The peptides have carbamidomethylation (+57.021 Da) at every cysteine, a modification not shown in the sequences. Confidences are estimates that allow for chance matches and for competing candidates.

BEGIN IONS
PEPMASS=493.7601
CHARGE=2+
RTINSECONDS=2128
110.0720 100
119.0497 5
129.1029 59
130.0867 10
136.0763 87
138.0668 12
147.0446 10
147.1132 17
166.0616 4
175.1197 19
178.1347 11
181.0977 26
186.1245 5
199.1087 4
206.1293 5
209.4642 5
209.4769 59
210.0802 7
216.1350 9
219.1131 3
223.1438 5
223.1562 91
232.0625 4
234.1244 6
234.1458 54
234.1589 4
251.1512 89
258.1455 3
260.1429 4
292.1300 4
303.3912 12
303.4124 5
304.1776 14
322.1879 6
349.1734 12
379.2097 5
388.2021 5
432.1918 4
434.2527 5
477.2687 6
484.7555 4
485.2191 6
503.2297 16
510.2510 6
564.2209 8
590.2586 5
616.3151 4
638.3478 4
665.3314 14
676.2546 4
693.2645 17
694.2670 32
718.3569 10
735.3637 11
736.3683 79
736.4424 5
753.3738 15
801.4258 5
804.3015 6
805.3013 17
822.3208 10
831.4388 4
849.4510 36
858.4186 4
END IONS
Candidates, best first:
1. HLAGMKDSK [very high, 99%]
PTMs: none
Elemental formula: C41H71N13O13S
Calculated mass: 985.5015 Da
Explained intensity: 60%
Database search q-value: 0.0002
Protein: LD07532p (wal, Q7KLW5)
Protein positions: 296-304
Species: Drosophila melanogaster
Measured neutral mass: 985.506 Da
Cleavage: one end was not made by the enzyme
Order not fixed by the main ion series: none
Identified fragments: 147.1132: y1, 234.1458: y2, 349.1734: y3, 477.2687: y4, 665.3314: y6, 736.3683: y7, 849.4510: y8, 251.1512: b2, 322.1879: b3, 379.2097: b4, 510.2510: b5, 638.3478: b6, 753.3738: b7, 129.1029: y1-H2O, 130.0867: y1-NH3, 216.1350: y2-H2O, 718.3569: y7-H2O, 831.4388: y8-H2O, 304.1776: b3-H2O, 735.3637: b7-H2O, 223.1562: a2, 484.7555: precursor-H2O^2, 260.1429: int(MK), 388.2021: int(AGMK), 432.1918: int(GMKD), 110.0720: immonium H

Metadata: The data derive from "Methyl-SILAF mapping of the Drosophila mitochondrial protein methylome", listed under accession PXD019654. Source organism: Drosophila melanogaster. Digestion protease: trypsin. Fragmentation was carried out by HCD.